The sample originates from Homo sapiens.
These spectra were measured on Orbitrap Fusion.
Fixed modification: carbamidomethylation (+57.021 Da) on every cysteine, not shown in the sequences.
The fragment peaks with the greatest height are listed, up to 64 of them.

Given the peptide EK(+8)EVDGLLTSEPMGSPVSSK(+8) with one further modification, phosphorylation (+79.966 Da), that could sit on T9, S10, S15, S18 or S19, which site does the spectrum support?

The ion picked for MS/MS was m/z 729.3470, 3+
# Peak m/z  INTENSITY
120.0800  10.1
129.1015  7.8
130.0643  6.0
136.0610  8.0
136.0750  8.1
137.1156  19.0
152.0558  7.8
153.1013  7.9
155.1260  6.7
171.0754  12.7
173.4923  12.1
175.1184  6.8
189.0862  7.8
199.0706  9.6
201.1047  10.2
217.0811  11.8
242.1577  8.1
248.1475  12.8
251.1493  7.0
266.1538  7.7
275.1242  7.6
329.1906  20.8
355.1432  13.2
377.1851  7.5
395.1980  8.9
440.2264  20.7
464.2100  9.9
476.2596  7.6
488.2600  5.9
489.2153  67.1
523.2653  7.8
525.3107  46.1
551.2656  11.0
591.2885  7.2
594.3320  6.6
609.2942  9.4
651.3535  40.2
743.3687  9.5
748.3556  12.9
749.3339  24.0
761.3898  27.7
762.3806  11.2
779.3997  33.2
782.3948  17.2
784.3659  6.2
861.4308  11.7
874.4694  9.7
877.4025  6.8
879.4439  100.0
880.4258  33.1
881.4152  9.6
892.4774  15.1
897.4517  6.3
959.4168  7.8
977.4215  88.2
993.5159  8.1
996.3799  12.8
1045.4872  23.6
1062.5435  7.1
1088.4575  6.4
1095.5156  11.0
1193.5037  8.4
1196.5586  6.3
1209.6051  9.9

Compatible with y(3) at 329.1906 and y(5) at 525.3107: S15. Not compatible: S18. It is S15, and not S19, that fits y(2) at 242.1577, y(3) at 329.1906 and y(5) at 525.3107. y(9)++ at 489.2153, y(7) at 749.3339 and y(9) at 977.4215: consistent with S15, not with S10. Modification site S15, peptide EK(+8)EVDGLLTSEPMGS(ph)PVSSK(+8).

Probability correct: 99%
Peak identities:
137.1156: y(1)-H2O
155.1260: y(1)
171.0754: int TS-H2O
189.0862: int TS
199.0706: int SE-H2O
217.0811: int SE
242.1577: y(2)
248.1475: b(2)-H2O
266.1538: b(2)
329.1906: y(3)
377.1851: b(3)-H2O
395.1980: b(3)
440.2264: y(9)-H3PO4++
476.2596: b(4)-H2O
488.2600: b(9)-H2O++
489.2153: y(9)++
525.3107: y(5)
591.2885: b(5)-H2O
594.3320: y(6)-H3PO4
609.2942: b(5)
651.3535: y(7)-H3PO4
749.3339: y(7)
761.3898: b(7)-H2O
762.3806: b(7)-NH3
779.3997: b(7)
782.3948: y(8)-H3PO4
874.4694: b(8)-H2O
879.4439: y(9)-H3PO4
880.4258: b(17)-H3PO4++
892.4774: b(8)
959.4168: y(9)-H2O
977.4215: y(9)
993.5159: b(9)
1062.5435: b(10)-H2O
1088.4575: y(10)-H2O
1095.5156: y(11)-H3PO4
1193.5037: y(11)
1196.5586: y(12)-H3PO4
1209.6051: b(11)